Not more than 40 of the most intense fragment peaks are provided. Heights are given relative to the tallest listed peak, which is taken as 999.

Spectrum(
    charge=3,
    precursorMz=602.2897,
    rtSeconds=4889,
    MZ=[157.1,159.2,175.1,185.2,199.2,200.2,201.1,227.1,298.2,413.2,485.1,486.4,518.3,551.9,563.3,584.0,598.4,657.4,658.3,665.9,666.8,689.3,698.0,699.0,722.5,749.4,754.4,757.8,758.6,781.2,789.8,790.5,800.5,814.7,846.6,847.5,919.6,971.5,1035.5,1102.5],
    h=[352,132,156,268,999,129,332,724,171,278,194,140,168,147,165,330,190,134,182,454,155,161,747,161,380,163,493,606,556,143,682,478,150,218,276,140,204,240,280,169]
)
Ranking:
- ILALC(+125.05)MGNHELYM(+15.99)R, probability 0.99
Molecular formula: C78H125N21O22S3 | Precursor mass error: +0.1 ppm | Matched intensity: 48% | Bonds covered: 9 of 13 | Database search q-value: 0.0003 | Measured neutral mass: 1803.847 Da
Identified fragments:
* 199.2 = a2
* 698.0 = y10++
* 227.1 = b2
* 789.8 = y12++
* 754.4 = y11++
* 157.1 = y1-H2O
* 584.0 = y9++
* 1035.5 = y8
* 846.6 = y13++
* 485.1 = y3
* 598.4 = y4
* 298.2 = b3
* 518.3 = y8++
* 175.1 = y1

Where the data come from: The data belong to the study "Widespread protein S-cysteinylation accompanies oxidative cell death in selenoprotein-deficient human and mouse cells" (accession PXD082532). The study's record names Homo sapiens and Mus musculus. Experimental condition: extract: in-gel tryptic digest. The proteins were cleaved with trypsin. The instrument was Orbitrap Fusion Lumos, and the fragmentation method was HCD. Expect fragment mass errors of up to 0.5 m/z.